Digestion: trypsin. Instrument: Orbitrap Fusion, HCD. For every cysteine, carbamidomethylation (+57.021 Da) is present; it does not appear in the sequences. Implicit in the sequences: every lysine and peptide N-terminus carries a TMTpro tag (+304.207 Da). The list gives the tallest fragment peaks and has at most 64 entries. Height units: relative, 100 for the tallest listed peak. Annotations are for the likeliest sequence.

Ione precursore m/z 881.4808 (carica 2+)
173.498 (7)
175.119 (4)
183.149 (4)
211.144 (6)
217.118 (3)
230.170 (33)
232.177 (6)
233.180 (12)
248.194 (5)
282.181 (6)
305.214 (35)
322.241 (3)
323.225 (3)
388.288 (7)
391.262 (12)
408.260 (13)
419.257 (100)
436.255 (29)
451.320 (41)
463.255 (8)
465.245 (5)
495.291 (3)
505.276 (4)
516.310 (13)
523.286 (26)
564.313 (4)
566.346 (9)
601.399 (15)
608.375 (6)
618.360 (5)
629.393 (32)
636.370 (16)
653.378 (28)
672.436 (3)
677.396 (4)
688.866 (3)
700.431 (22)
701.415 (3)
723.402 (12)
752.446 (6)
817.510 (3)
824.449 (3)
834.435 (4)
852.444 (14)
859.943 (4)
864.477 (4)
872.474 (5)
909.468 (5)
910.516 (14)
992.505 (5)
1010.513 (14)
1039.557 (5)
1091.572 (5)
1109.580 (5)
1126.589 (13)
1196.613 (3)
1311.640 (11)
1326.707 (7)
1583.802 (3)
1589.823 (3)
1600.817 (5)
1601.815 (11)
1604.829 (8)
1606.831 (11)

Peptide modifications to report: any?
None to report.

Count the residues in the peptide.
Peptide length = 11 residues.

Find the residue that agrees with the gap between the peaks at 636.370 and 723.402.
The observed gap, 87.032, agrees with the residue mass of serine (S), 87.032.

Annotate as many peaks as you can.
451.32 = y(1), 566.35 = y(2), 653.38 = y(3), 752.45 = y(4), 910.52 = y(6), 1039.56 = y(7), 1126.59 = y(8), 1326.71 = y(10), 436.26 = b(1), 523.29 = b(2), 636.37 = b(3), 723.40 = b(4), 852.44 = b(5), 909.47 = b(6), 1010.51 = b(7), 1109.58 = b(8), 1196.61 = b(9), 1311.64 = b(10), 505.28 = b(2)-H2O, 618.36 = b(3)-H2O, 834.44 = b(5)-H2O, 992.51 = b(7)-H2O, 1091.57 = b(8)-H2O, 408.26 = a(1), 495.29 = a(2), 608.38 = a(3), 824.45 = a(5), 872.47 = p-H2O++, 305.21 = cleaved tag

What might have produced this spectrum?
MSISEGTVSDK, near certain, 99%

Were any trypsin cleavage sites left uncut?
No missed cleavages.